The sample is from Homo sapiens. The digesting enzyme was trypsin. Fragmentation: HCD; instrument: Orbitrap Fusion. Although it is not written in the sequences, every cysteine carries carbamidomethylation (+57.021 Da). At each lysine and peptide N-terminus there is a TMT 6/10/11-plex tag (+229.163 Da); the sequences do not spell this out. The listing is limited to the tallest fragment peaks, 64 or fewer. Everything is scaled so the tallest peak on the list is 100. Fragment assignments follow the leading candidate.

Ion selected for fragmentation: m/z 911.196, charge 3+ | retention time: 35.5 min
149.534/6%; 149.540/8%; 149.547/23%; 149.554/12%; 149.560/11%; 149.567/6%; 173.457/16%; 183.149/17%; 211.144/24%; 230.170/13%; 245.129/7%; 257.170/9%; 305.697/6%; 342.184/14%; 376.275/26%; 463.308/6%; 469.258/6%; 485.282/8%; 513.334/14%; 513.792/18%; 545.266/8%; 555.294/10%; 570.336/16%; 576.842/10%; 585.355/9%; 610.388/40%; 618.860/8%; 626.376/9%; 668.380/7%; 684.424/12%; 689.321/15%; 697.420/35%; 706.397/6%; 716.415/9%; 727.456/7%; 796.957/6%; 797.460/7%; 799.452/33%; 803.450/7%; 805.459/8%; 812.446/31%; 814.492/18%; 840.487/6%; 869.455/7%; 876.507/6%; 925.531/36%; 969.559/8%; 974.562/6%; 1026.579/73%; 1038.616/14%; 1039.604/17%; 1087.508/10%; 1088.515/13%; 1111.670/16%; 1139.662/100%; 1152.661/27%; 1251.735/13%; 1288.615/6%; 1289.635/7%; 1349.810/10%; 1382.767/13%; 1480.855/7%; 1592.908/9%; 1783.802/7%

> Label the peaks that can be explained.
{"183.149": "int(LP-CO)", "211.144": "int(LP)", "230.170": "whole tag", "257.170": "y2++", "305.697": "y3++", "342.184": "int(PIM)", "376.275": "y1", "513.334": "y2", "555.294": "int(PIMVN)", "585.355": "b3", "610.388": "y3", "668.380": "int(PIMVNI)", "684.424": "b4", "697.420": "y4", "796.957": "y12++", "797.460": "y12++ iso1", "799.452": "b5", "812.446": "y5", "925.531": "y6", "969.559": "b7", "1026.579": "b8", "1038.616": "y7", "1111.670": "a9", "1139.662": "b9", "1152.661": "y8", "1251.735": "y9", "1349.810": "b11", "1382.767": "y10", "1480.855": "b12", "1592.908": "y12"}

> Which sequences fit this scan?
{"QNIVDLGGLPIMVNILDSPHK": "99%"}

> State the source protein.
Outer dynein arm-docking complex subunit 2 (ODAD2, Q5T2S8), residues 529 to 549.

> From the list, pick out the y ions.
y1, y2, y3, y4, y5, y6, y7, y8, y9, y10 and y12.

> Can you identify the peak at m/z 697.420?
m/z 697.420 is identified as y4, representing the last 4 residues (SPHK), charge 1+.

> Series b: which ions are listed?
b3, b4, b5, b7, b8, b9, b11 and b12.